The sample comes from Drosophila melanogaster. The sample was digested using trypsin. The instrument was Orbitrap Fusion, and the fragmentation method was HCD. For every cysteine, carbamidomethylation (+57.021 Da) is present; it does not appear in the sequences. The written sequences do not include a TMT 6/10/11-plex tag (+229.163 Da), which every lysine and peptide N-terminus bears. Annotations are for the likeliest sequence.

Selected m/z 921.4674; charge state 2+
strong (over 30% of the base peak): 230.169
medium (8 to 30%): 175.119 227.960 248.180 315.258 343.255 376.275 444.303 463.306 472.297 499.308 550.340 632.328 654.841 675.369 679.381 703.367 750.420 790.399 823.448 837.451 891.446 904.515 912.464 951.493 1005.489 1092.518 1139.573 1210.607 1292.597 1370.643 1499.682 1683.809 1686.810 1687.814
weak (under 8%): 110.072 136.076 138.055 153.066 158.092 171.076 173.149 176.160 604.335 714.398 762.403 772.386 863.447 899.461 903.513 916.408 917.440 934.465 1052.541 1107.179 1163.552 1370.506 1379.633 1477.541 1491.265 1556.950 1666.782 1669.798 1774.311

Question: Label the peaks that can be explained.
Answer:
ion	m/z
y1	376.275
y2	463.306
y3	550.340
y4	679.381
y5	750.420
y6	837.451
y7	951.493
y8	1052.541
y9	1139.573
y10	1210.607
y11	1370.643
y12	1499.682
b1	343.255
b2	472.297
b3	632.328
b4	703.367
b5	790.399
b6	891.446
b7	1005.489
b8	1092.518
b9	1163.552
b10	1292.597
b11	1379.633
y7-NH3	934.465
b5-H2O	772.386
a1	315.258
a2	444.303
a3	604.335
a4	675.369
a5	762.403
a6	863.447
precursor-H2O^2	912.464
whole tag	230.169

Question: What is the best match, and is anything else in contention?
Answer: LECASTNSAESSK
Reliability: high

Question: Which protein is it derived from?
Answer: LP03261p (CG11470, Q8SZG8), residues 130 to 142 (not unique: other genes encoding it, 2).